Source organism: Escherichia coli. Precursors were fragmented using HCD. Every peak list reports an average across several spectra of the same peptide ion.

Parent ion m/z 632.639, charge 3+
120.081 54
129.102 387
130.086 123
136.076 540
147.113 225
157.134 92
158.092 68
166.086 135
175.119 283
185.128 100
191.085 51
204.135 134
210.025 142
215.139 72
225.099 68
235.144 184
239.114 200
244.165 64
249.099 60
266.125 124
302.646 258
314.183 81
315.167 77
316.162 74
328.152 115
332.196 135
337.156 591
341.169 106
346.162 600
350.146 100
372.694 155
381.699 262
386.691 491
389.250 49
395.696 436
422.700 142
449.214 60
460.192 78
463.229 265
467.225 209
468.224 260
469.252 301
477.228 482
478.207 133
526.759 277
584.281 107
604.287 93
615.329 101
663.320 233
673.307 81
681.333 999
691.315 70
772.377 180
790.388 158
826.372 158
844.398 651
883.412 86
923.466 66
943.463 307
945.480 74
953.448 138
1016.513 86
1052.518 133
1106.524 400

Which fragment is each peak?
129.102 → y1-H2O
130.086 → y1-NH3
136.076 → imm Y
147.113 → y1
204.135 → y2
225.099 → int. HS
239.114 → b2
266.125 → int. HQ
302.646 → b5^2+
314.183 → y3-H2O
315.167 → y3-NH3
332.196 → y3
337.156 → b6-H2O^2+
341.169 → y6^2+
346.162 → b6^2+
350.146 → int. PDH
386.691 → b7-H2O^2+
395.696 → b7^2+
422.700 → y7^2+
449.214 → b4-H2O
463.229 → y8-H2O^2+
467.225 → b4
468.224 → b8-H2O^2+
469.252 → y4
477.228 → b8^2+
478.207 → int. PDHQ
526.759 → b9^2+
584.281 → y5
604.287 → b5
663.320 → y6-H2O
673.307 → b6-H2O
681.333 → y6
691.315 → b6
772.377 → b7-H2O
790.388 → b7
844.398 → y7
943.463 → y8
953.448 → b8
1052.518 → b9
1106.524 → y9

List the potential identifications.
HTVEHSVYVYPDHQGK
Probability: 99%

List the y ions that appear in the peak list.
y1, y2, y3, y4, y5, y6, y7, y8 and y9.

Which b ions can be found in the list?
b2, b4, b5, b6, b7, b8 and b9.

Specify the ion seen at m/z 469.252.
The peak at m/z 469.252 belongs to y4, i.e. the last 4 residues (HQGK), charge 1+.